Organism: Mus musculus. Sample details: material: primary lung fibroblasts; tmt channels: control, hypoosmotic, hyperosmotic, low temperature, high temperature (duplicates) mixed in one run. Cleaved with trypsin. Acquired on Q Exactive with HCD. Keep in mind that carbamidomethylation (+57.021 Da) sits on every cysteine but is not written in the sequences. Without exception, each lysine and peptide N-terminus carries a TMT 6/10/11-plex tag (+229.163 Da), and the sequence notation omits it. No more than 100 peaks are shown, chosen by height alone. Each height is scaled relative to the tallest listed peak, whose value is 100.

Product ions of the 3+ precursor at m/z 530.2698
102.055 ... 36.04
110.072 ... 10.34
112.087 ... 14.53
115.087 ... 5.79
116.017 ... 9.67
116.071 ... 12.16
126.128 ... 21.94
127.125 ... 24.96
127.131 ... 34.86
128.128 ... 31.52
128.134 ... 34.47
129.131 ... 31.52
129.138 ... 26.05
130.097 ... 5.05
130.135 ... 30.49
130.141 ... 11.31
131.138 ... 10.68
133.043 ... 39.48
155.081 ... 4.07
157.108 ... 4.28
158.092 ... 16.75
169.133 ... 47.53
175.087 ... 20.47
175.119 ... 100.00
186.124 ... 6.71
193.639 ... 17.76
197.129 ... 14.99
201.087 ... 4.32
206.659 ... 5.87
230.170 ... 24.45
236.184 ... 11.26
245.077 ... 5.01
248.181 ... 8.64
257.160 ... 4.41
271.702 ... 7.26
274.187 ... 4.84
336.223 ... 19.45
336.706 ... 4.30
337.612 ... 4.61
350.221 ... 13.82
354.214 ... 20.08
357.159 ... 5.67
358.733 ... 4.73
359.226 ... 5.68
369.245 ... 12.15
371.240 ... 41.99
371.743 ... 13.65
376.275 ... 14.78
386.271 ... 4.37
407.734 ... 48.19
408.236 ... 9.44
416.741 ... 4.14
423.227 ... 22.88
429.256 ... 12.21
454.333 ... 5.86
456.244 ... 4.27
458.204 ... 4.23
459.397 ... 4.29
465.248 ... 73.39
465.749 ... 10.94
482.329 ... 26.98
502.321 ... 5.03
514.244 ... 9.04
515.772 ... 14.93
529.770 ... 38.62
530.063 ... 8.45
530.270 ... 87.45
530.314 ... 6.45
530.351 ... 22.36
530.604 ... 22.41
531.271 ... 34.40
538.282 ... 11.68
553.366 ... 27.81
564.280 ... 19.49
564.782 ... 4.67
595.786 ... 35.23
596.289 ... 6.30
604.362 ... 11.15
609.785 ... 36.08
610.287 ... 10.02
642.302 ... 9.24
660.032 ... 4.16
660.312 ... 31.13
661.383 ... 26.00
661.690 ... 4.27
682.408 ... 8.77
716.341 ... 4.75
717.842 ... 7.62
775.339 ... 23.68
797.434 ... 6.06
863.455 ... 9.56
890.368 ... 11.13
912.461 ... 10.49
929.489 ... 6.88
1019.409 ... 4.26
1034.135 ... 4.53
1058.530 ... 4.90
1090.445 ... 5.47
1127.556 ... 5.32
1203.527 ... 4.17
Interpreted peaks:
mz,ion
175.119,y1
274.187,y2
371.240,y3
186.124,y3++
660.312,y5
775.339,y6
890.368,y7
1019.409,y8
1090.445,y9
1203.527,y10
386.271,b1
193.639,b1++
350.221,b4++
407.734,b5++
929.489,b6
465.248,b6++
1058.530,b7
609.785,b8++
157.108,y1-H2O
158.092,y1-NH3
257.160,y2-NH3
354.214,y3-NH3
514.244,y4-NH3
642.302,y5-H2O
482.329,b2-NH3
553.366,b3-NH3
682.408,b4-NH3
797.434,b5-NH3
912.461,b6-NH3
456.244,b6-H2O++
530.270,parent+++
169.133,PV-CO internal
197.129,PV internal
201.087,AE internal
245.077,ED internal
357.159,CPV internal
102.055,E immonium
112.087,R-NH3 immonium
133.043,C(cam) immonium
230.170,cleaved tag
126.128,tag reporter
127.125,tag reporter
127.131,tag reporter
128.128,tag reporter
128.134,tag reporter
129.131,tag reporter
129.138,tag reporter
130.135,tag reporter
130.141,tag reporter
131.138,tag reporter
408.236,b5++ isotope
465.749,b6++ isotope
530.604,parent+++ isotope
610.287,b8++ isotope
Rank 1: RLAEDDECPVR, probability 0.99
Mods: only the fixed ones
Calculated monoisotopic mass: 1587.7878 Da
Error: -0.1 ppm
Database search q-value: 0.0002
Protein: Coiled-coil domain-containing protein 117 (Ccdc117, Q6PB51)
Residues: 72-82
Precursor neutral mass: 1587.788 Da